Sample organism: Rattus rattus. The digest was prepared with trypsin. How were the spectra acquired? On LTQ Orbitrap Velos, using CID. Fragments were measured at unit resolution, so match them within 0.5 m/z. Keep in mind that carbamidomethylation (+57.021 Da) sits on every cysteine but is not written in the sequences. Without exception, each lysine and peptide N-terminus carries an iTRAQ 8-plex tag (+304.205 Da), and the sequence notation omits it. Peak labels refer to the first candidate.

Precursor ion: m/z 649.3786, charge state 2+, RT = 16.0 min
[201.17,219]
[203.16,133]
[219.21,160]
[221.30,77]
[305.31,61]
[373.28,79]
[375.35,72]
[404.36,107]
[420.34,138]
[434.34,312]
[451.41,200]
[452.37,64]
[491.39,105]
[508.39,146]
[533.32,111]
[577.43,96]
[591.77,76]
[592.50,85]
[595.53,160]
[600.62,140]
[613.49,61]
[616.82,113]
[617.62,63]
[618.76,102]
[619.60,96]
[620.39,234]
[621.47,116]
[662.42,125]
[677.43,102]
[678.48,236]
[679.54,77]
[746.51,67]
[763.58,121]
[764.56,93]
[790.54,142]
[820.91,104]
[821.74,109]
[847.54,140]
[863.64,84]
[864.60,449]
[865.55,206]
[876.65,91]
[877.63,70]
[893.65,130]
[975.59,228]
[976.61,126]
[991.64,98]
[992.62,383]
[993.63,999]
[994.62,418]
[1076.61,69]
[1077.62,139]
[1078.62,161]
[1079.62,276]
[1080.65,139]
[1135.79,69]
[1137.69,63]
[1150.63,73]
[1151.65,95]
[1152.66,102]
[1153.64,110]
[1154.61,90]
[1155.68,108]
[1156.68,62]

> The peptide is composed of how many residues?
Peptide length = 7 residues.

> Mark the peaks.
864.60,y6
434.34,b1
678.48,y4
620.39,b3
865.55,y6 M+1
451.41,y1
508.39,y2
790.54,b5
847.54,b6
621.47,y3
404.36,y5++
491.39,b2
677.43,b4
592.50,a3
679.54,y4 M+1
452.37,y1 M+1

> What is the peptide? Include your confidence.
{"EGEGLGK": 0.99}